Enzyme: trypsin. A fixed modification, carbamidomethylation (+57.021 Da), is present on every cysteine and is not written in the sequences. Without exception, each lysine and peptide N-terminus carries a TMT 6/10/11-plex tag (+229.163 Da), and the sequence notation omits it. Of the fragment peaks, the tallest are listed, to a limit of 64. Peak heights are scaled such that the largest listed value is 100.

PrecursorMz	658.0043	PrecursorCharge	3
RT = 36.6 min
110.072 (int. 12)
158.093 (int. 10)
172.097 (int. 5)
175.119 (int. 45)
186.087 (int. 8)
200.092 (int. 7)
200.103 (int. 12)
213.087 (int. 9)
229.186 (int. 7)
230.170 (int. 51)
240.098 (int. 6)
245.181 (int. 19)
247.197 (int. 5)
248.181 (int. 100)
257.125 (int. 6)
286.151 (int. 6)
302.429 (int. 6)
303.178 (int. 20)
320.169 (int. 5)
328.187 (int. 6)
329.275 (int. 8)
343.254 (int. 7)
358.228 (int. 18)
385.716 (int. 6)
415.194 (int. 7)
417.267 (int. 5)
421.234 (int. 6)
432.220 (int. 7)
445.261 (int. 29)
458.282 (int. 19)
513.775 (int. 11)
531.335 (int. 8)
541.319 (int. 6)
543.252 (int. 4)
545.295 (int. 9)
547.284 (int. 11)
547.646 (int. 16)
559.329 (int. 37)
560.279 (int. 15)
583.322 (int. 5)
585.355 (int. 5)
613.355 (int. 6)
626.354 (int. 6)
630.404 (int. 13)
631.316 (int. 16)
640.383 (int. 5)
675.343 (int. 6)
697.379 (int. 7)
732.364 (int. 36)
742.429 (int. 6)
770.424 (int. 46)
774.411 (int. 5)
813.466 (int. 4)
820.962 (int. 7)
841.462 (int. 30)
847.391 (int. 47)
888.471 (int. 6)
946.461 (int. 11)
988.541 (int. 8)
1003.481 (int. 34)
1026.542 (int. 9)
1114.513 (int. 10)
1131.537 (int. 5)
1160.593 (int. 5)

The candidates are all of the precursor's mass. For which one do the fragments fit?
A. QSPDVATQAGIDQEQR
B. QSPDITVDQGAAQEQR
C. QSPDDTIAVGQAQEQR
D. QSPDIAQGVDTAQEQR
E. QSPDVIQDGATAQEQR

(D)
Matched b and y ions stand at 6 for A, 8 for B, 7 for C, 15 for D and 8 for E.

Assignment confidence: near certain
Identified fragments: y(1)-NH3 at 158.093, y(1) at 175.119, internal QG at 186.087, internal AQ at 200.103, internal PD at 213.087, cleaved tag at 230.170, internal AQG at 257.125, y(2)-NH3 at 286.151, y(2) at 303.178, b(1) at 358.228, y(3)-NH3 at 415.194, a(2) at 417.267, y(3) at 432.220, b(2) at 445.261, y(4)-NH3 at 543.252, y(4) at 560.279, y(5) at 631.316, y(6) at 732.364, a(5) at 742.429, b(5) at 770.424, a(6) at 813.466, b(6) at 841.462, y(7) at 847.391, y(8) at 946.461, y(9) at 1003.481, b(8) at 1026.542, y(10)-NH3 at 1114.513, y(10) at 1131.537